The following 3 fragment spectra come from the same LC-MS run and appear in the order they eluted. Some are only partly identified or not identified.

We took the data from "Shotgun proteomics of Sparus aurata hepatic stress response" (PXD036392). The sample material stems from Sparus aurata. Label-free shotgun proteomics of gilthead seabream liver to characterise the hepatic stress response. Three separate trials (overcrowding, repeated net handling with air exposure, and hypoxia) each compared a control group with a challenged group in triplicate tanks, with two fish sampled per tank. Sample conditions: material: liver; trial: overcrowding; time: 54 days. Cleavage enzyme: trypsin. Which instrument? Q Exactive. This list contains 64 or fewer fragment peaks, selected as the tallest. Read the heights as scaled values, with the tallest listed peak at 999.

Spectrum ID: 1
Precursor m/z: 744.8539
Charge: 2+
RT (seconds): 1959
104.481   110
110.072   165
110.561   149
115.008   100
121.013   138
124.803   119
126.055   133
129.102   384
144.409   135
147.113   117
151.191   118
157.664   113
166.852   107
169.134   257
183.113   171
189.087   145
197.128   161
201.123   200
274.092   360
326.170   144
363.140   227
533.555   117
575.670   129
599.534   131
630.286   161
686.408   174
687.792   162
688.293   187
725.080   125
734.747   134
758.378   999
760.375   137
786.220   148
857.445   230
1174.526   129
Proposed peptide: unassigned

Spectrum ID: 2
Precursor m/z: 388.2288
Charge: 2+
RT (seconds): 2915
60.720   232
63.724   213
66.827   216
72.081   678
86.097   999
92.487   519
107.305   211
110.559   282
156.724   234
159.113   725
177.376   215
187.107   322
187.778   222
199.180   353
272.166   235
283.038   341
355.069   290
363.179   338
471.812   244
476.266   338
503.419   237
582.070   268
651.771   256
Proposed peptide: SVLIMGR (tentative)
Fragment ions: 72.08 -> imm(V), 86.10 -> imm(L/I), 159.11 -> a2, 187.11 -> b2, 363.18 -> y3, 476.27 -> y4

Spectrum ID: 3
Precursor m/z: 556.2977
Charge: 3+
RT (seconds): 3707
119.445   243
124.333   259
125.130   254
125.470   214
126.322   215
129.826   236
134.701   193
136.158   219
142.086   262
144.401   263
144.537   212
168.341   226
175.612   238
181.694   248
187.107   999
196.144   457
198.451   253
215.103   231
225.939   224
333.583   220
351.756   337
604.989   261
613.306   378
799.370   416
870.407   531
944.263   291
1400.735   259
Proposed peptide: unassigned